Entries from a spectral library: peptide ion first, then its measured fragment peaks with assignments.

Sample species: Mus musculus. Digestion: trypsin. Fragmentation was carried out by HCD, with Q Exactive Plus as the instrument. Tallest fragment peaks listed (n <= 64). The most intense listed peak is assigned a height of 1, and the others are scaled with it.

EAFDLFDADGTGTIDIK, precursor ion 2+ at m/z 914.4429
	129.102 [0.228] "y1-18"
	136.076 [0.188]
	143.118 [0.127]
	147.113 [0.273] "y1"
	155.081 [0.212]
	159.077 [0.139]
	171.113 [0.127]
	173.092 [0.171] "a2"
	175.119 [0.296]
	183.113 [0.165]
	201.087 [0.270] "b2"
	201.124 [0.266]
	227.140 [0.151]
	229.119 [0.214]
	239.175 [0.136]
	243.135 [0.207]
	244.093 [0.190] "ADG internal"
	260.197 [0.172] "y2"
	261.159 [0.125]
	263.102 [0.372]
	272.161 [0.634] "GTI internal"
	334.141 [0.118] "AFD internal"
	341.182 [0.200]
	353.220 [0.118]
	369.178 [0.130]
	375.226 [0.241] "y3"
	376.189 [0.153] "FDL internal"
	387.191 [0.140] "GTID internal"
	445.174 [0.415] "b4-18"
	454.267 [0.140]
	463.184 [0.246] "b4"
	469.252 [0.134]
	486.256 [0.365]
	558.253 [0.152] "b5-18"
	576.271 [0.147] "b5"
	646.379 [0.194] "y6"
	710.335 [0.141]
	711.331 [0.162]
	804.444 [0.262] "y8"
	811.380 [0.183]
	812.383 [0.214]
	911.426 [0.162]
	912.430 [0.297]
	919.473 [0.204] "y9"
	948.439 [0.123]
	990.517 [0.344] "y10"
	1025.509 [0.333]
	1026.513 [0.656]
	1105.540 [0.641] "y11"
	1139.598 [0.281]
	1224.626 [0.121]
	1225.627 [0.279]
	1226.632 [0.739]
	1227.632 [1.000]
	1252.606 [0.645] "y12"
	1338.735 [0.143]
	1339.719 [0.135]
	1340.716 [0.240]
	1346.741 [0.249]
	1365.692 [0.120] "y13"
	1454.747 [0.273]
	1455.736 [0.487]
	1480.705 [0.120] "y14"
	1554.788 [0.137]
Assignment confidence: 99%

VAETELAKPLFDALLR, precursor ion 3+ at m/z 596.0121
	127.087 [0.928]
	129.103 [0.544]
	136.076 [0.179]
	143.118 [0.505] "a2"
	147.113 [0.067]
	171.113 [0.404] "b2"
	175.090 [0.433]
	175.119 [0.368] "y1"
	181.098 [0.069]
	183.150 [0.103] "PL-28 internal"
	199.181 [0.106]
	200.140 [0.156] "AK internal"
	201.087 [0.095] "AE internal"
	201.124 [0.083]
	203.085 [0.164]
	203.102 [0.062] "ET-28 internal"
	211.145 [0.071] "PL internal"
	213.087 [0.103] "ET-18 internal"
	215.140 [0.072] "EL-28 internal"
	226.119 [0.116]
	231.098 [0.182] "ET internal"
	243.135 [0.067] "EL internal"
	254.150 [0.085]
	260.108 [0.068]
	286.152 [0.084]
	300.157 [0.067] "b3"
	304.162 [0.081]
	342.131 [0.076] "ETE-18 internal"
	344.182 [0.081] "TEL internal"
	357.069 [0.069]
	360.138 [0.070] "ETE internal"
	397.210 [0.073]
	409.233 [0.073]
	433.220 [0.064]
	451.231 [0.311]
	472.325 [0.216] "y4"
	472.781 [0.106] "y8^2"
	526.249 [0.069]
	536.832 [0.131] "y9^2"
	564.314 [0.124]
	568.323 [0.094]
	587.354 [0.101] "y5"
	628.895 [0.070] "y11^2"
	679.340 [0.086]
	682.380 [0.082]
	684.359 [0.128] "b13-18^2"
	734.420 [0.145] "y6"
	743.935 [0.134] "y13^2"
	750.350 [0.059]
	758.854 [0.068]
	759.357 [0.153]
	782.850 [0.085]
	791.368 [0.069]
	797.445 [0.093] "b15-18^2"
	799.457 [0.070] "y14-18^2"
	808.453 [0.085] "y14^2"
	808.961 [0.106] "y14^2 iso1"
	834.961 [0.059] "y15-18^2"
	843.976 [0.204] "y15^2"
	910.534 [0.095]
	944.559 [1.000] "y8"
	1072.652 [0.112] "y9"
	1135.644 [0.090]
	1143.678 [0.143] "y10"
Assignment confidence: 99%

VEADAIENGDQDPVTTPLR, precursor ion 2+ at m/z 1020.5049
	147.113 [0.116]
	169.133 [0.139] "PV-28 internal"
	175.119 [0.546] "y1"
	185.091 [0.115]
	197.130 [0.124] "PV internal"
	201.124 [0.221] "a2"
	229.119 [0.347] "b2"
	253.332 [0.115]
	258.108 [0.189] "ADA internal"
	290.148 [0.125]
	298.104 [0.110] "EAD-18 internal"
	300.121 [0.148]
	300.155 [0.237] "b3"
	316.115 [0.335] "EAD internal"
	343.236 [0.203]
	373.221 [0.198]
	385.257 [0.772] "y3"
	387.151 [0.447] "EADA internal"
	413.168 [0.131]
	415.182 [0.237] "b4"
	418.267 [0.225]
	429.163 [0.248]
	437.216 [0.171]
	458.227 [0.117] "a5"
	486.223 [0.296] "b5"
	486.307 [0.311] "y4"
	496.275 [0.114] "PVTTP internal"
	500.242 [0.155]
	547.254 [0.134]
	571.306 [0.110] "y10^2"
	574.271 [0.155]
	587.353 [0.326] "y5"
	588.365 [0.242]
	660.345 [0.136]
	718.335 [0.482]
	735.439 [0.161]
	744.198 [0.120]
	783.473 [1.000] "y7"
	797.909 [0.117]
	801.219 [0.115]
	849.370 [0.373]
	856.456 [0.110]
	890.281 [0.145]
	898.508 [0.148] "y8"
	922.362 [0.189]
	996.438 [0.800] "b10-18"
	997.429 [0.217] "b10-17"
	1003.520 [0.371]
	1004.499 [0.520]
	1012.392 [0.163]
	1090.746 [0.114]
	1095.513 [0.187]
	1152.524 [0.673]
	1198.614 [0.329] "y11"
	1211.598 [0.122]
	1223.553 [0.134]
	1280.593 [0.485]
	1295.617 [0.123] "y12-17"
	1312.655 [0.380] "y12"
	1424.688 [0.253] "y13-17"
	1441.709 [0.634] "y13"
	1554.793 [0.115] "y14"
	1592.758 [0.236]
	1613.624 [0.136]
Assignment confidence: 99%